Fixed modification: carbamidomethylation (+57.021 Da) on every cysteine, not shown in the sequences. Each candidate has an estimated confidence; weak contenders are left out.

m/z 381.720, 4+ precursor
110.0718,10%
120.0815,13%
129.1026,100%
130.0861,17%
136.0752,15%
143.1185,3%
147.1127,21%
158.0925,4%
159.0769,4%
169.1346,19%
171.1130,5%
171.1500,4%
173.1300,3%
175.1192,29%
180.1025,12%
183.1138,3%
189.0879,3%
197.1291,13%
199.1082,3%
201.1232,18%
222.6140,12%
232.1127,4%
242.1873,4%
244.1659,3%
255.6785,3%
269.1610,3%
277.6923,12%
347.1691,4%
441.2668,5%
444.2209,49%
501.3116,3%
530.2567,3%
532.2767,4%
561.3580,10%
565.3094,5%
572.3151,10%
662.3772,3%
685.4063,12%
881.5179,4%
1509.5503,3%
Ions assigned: 175.1192 (y1) | 347.1691 (y3) | 444.2209 (y4) | 222.6140 (y4++) | 572.3151 (y5) | 685.4063 (y6) | 881.5179 (y8) | 441.2668 (y8++) | 171.1130 (b2) | 158.0925 (y1-NH3) | 143.1185 (a2) | 244.1659 (a3)
Top candidate: LGTKNEPVLKPGDR, probability 99%
Mods: none
Chemical formula: C66H114N20O21
Share of listed intensity explained: 31%
Cleavages seen: 7 of 13
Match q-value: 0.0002
Source protein: Disco-interacting protein 2 homolog B (Dip2b, Q3UH60)
Protein positions: 387-400
Taxon: Mus musculus
Precursor neutral mass: 1522.851 Da

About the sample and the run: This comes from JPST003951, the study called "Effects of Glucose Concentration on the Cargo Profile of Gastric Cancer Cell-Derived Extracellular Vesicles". The material is from Mus musculus. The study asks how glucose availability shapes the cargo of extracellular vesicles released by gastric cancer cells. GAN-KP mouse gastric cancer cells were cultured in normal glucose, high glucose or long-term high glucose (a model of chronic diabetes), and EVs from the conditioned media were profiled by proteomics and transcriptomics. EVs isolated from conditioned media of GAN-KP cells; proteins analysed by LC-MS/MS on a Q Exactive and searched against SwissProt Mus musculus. Sample details: strain: GAN-KP gastric cancer cells; material: extracellular vesicles from conditioned medium. Enzyme: trypsin. Mass spectrometer: Q Exactive.